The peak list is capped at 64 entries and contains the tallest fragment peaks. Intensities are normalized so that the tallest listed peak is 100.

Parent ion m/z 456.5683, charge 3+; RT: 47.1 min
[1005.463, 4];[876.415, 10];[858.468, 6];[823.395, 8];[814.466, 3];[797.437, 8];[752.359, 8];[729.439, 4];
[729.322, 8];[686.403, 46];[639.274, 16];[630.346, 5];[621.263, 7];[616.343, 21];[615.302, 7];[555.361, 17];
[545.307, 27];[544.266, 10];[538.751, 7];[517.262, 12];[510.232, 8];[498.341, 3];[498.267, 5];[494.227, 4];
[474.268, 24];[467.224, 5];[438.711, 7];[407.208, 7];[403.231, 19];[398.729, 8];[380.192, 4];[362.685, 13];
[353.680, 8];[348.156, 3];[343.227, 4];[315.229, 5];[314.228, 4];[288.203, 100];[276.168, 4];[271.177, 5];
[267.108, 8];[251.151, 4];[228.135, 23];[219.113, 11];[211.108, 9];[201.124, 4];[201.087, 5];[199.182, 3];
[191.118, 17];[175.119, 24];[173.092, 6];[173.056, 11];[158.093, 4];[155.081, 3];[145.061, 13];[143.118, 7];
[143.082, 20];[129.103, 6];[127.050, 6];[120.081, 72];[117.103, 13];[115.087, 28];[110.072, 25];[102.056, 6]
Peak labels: y1 +R at 175.119, y2 +L at 288.203, y3 +D at 403.231, y4 +A at 474.268, y5 +A at 545.307, y6 +A at 616.343, y8 +EI at 858.468, y9²⁺ +H at 498.267, b2 +DG at 173.056, b5 +SLH at 510.232, b6 +E at 639.274, b7 +I at 752.359, b8 +A at 823.395, y1-NH3 at 158.093, y2-NH3 at 271.177, b6-H2O at 621.263, b9-H2O at 876.415, b9-H2O²⁺ at 438.711, a2 at 145.061, SL internal at 201.124, LH internal at 251.151, HE internal at 267.108, LHE internal at 380.192, SLHE internal at 467.224, imm. E at 102.056, imm. H at 110.072
Ranking:
* DGSLHEIAAADLR (99%)
PTMs: none | Formula: C57H94N18O21 | Monoisotopic mass: 1366.6841 Da | Error: -0.7 ppm | Explained intensity: 47% | Bond coverage: 10 of 12 | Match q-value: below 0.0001 | Species: Paracoccus denitrificans
Likely also present: AAFAEFNAHMTR/3 at m/z 455.88, with b2 at 143.082, y2 at 276.168, y3 at 407.208, y4 at 544.266, y5 at 615.302, y8 at 1005.463

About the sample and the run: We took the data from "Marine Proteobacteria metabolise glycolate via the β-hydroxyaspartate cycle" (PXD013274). The sample derives from Paracoccus denitrificans PD1222. Conditions of this sample: strain: PD1222; material: cells; time: mid-exponential phase; extract: SDS lysate, tryptic peptides (SP3). The protein sample was treated with trypsin for digestion. Data were collected on Q Exactive.